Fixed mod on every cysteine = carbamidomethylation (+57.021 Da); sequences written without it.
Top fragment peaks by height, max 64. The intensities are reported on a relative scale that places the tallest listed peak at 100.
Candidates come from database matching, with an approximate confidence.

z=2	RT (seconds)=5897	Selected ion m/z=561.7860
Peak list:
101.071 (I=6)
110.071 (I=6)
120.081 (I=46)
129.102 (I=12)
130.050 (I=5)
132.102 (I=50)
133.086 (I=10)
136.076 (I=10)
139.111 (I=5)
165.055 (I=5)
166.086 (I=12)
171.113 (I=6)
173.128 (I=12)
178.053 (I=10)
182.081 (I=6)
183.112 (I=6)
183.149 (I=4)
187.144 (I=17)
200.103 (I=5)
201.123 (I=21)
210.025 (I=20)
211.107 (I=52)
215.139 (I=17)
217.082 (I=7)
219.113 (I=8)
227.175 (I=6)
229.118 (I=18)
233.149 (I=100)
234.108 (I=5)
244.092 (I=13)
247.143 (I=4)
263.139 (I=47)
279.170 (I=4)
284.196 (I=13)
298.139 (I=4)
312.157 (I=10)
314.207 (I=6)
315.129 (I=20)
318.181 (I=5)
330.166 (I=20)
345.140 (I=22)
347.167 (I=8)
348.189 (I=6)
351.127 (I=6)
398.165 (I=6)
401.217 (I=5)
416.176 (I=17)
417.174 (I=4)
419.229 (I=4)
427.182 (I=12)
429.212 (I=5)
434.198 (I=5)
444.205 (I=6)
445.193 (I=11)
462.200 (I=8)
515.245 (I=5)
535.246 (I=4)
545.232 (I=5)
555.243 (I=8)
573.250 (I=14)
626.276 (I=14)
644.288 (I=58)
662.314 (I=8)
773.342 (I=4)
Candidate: [+42.0106]-SVTDQAFVTL
Assignment confidence: 99%
Formula: C50H79N11O18 | Theoretical neutral mass: 1121.5605 Da | Precursor error: -2.7 ppm | Share of listed intensity explained: 68% | Backbone bonds with an ion: 8 of 9 | From protein: Isoform Beta of Glycogenin-2 (GYG2, O15488-2) | Species: Homo sapiens
Peak labels: 101.071 = immonium Q, 120.081 = immonium F, 130.050 = b1, 132.102 = y1, 200.103 = int QA, 201.123 = a2, 211.107 = b2-H2O, 215.139 = y2-H2O, 217.082 = int TD, 219.113 = int AF, 229.118 = b2, 233.149 = y2, 244.092 = int DQ, 247.143 = int FV, 312.157 = b3-H2O, 314.207 = y3-H2O, 315.129 = int DQA, 318.181 = int AFV, 330.166 = b3, 345.140 = int TDQ, 348.189 = int FVT, 416.176 = int TDQA, 419.229 = int AFVT, 427.182 = b4-H2O, 444.205 = int VTDQ, 445.193 = b4, 462.200 = int DQAF, 555.243 = b5-H2O, 573.250 = b5, 626.276 = b6-H2O, 644.288 = b6, 773.342 = b7-H2O

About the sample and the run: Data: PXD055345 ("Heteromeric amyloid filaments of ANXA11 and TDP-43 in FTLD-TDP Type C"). Origin (species): Homo sapiens. Sample details: material: prefrontal cortex, sarkosyl-insoluble filament extract; clinical group: FTLD-TDP type C; extract: sarkosyl-insoluble, chymotrypsin digest; fraction: 2. Cleaved with chymotrypsin. Acquisition: HCD on Q Exactive Plus.